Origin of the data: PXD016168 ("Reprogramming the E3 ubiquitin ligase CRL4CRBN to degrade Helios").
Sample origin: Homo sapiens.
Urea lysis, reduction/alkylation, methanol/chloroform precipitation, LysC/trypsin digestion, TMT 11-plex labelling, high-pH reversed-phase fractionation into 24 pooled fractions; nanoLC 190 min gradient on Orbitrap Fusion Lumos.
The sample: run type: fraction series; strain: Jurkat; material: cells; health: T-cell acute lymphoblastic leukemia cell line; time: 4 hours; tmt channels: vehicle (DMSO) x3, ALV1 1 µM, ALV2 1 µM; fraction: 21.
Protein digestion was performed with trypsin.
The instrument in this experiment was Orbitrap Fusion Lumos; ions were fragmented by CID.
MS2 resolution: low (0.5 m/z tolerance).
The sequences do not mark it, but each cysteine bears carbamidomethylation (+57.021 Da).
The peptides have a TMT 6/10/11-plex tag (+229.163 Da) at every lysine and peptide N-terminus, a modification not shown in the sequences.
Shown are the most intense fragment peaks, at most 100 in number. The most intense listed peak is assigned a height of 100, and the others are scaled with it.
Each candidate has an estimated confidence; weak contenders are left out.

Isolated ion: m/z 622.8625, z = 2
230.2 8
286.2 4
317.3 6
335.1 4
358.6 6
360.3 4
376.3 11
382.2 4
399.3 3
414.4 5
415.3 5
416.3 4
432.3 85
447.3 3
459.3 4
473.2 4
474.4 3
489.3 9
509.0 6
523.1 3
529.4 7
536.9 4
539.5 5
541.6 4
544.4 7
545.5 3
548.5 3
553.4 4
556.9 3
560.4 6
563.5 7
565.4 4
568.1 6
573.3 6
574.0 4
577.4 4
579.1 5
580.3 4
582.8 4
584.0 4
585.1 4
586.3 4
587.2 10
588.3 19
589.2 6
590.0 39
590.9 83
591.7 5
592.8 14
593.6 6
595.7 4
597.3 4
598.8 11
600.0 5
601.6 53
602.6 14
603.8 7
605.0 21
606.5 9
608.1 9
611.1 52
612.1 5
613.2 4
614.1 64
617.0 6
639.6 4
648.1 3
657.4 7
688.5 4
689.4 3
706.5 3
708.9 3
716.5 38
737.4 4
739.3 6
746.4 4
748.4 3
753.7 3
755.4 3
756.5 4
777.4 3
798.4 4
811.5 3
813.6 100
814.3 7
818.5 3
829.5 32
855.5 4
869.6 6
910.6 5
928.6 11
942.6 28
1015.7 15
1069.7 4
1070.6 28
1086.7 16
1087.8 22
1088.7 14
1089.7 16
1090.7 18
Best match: SN[Deamidated]GVQLLQR
Reliability: 99%
Alternative assignments: n/a
PTMs: deamidation on N2
Elemental formula: C50[13C]4H94N15[15N]O17
Explained intensity: 40%
Bonds covered: 8 of 8
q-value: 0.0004
Residues the ladder does not order: none
Peak identities:
- y2-NH3, 286.2
- b1, 317.3
- y3-NH3, 399.3
- b2-NH3, 415.3
- y3, 416.3
- b2, 432.3
- b3, 489.3
- y4, 529.4
- b4, 588.3
- b4 iso1, 589.2
- parent-H2O 2+, 614.1
- y5, 657.4
- b5, 716.5
- y6, 756.5
- b6-H2O, 811.5
- y7, 813.6
- b6, 829.5
- y8, 928.6
- b7, 942.6
- b8, 1070.6